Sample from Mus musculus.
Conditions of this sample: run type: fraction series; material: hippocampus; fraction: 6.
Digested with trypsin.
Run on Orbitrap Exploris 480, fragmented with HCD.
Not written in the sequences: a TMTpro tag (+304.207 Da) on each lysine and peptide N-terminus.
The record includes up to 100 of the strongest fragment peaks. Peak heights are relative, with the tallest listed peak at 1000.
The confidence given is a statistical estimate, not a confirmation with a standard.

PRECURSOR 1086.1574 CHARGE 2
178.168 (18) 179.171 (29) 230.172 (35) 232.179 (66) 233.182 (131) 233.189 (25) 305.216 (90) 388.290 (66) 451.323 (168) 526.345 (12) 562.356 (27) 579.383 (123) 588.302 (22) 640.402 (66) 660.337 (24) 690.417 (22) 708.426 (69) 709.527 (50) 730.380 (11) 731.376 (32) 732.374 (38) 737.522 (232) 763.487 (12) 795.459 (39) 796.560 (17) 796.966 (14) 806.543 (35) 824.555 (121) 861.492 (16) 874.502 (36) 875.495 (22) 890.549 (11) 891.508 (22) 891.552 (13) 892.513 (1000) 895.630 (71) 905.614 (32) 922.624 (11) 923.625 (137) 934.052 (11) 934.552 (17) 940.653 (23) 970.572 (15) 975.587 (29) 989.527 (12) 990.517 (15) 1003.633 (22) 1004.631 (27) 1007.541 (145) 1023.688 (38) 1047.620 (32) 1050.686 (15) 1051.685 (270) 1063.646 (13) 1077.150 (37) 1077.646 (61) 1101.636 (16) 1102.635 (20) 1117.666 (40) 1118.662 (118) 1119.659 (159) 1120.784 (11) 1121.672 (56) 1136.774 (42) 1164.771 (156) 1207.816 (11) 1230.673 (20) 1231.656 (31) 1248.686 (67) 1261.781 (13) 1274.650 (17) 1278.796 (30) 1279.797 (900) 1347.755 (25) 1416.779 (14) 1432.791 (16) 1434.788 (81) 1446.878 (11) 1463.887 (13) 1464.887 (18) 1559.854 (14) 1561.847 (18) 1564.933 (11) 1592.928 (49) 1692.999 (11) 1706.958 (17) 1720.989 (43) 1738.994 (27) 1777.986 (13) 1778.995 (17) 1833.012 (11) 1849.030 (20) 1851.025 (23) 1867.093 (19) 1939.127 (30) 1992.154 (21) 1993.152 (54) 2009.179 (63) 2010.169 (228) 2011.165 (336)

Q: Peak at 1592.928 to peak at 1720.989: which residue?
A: The residue mass of glutamine (Q) is 128.059, which matches the gap of 128.061.

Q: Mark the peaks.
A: 451.323 y1, 579.383 y2, 708.426 y3, 795.459 y4, 892.513 y5, 1007.541 y6, 1248.686 y8, 1347.755 y9, 1434.788 y10, 737.522 b1, 824.555 b2, 923.625 b3, 1051.685 b4, 1164.771 b5, 1279.797 b6, 640.402 b6(2+), 1463.887 b8, 1592.928 b9, 796.966 b9(2+), 1720.989 b10, 562.356 y2-NH3, 690.417 y3-H2O, 874.502 y5-H2O, 875.495 y5-NH3, 989.527 y6-H2O, 990.517 y6-NH3, 1230.673 y8-H2O, 1231.656 y8-NH3, 1416.779 y10-H2O, 806.543 b2-H2O, 905.614 b3-H2O, 1261.781 b6-H2O, 709.527 a1, 796.560 a2, 895.630 a3, 1023.688 a4, 1136.774 a5, 1564.933 a9, 1692.999 a10, 1077.150 precursor-H2O(2+), 1077.646 precursor-NH3(2+), 305.216 cleaved tag, 1464.887 b8 isotope

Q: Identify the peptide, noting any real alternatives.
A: KSVQIDPSEQK
Assignment confidence: confident, 99%
Next best: none

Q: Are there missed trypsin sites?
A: The peptide has 1, after K1.